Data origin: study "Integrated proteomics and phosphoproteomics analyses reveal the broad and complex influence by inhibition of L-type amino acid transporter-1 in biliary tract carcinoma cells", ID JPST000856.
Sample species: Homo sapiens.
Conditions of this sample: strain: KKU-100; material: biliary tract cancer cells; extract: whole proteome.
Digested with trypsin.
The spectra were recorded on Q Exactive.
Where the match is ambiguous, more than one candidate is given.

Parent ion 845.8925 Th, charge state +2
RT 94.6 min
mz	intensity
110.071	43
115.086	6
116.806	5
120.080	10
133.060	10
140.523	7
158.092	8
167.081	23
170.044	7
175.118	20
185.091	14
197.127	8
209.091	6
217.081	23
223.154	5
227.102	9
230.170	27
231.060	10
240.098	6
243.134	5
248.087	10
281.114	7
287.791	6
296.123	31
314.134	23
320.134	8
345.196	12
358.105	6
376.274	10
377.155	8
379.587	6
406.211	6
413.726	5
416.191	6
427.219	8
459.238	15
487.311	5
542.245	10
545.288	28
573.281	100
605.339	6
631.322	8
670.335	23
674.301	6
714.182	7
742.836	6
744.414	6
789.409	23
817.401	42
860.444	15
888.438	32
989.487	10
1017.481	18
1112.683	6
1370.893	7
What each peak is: immonium F 120.080; y_1+ 133.060; whole tag 230.170; y_2-NH3+ 231.060; y_2+ 248.087; internal EPS-H2O 296.123; internal EPS 314.134; b_1+ 345.196; internal GNPF 416.191; internal PSEL 427.219; b_3+ 459.238; internal PSELD 542.245; a_4+ 545.288; b_4+ 573.281; b_5+ 670.335; y_6+ 674.301; a_6+ 789.409; b_6+ 817.401; a_7+ 860.444; b_7+ 888.438; a_8+ 989.487; b_8+ 1017.481
Matches:
  [+229.1629]-DGGNPFAEPSELDN	0.99
Mods: a TMT 6/10/11-plex tag on the N-terminus
Theoretical neutral mass: 1689.7685 Da
Precursor error: +1.2 ppm
Explained intensity: 60%
Precursor neutral mass: 1689.770 Da
Specificity: one end was not made by the enzyme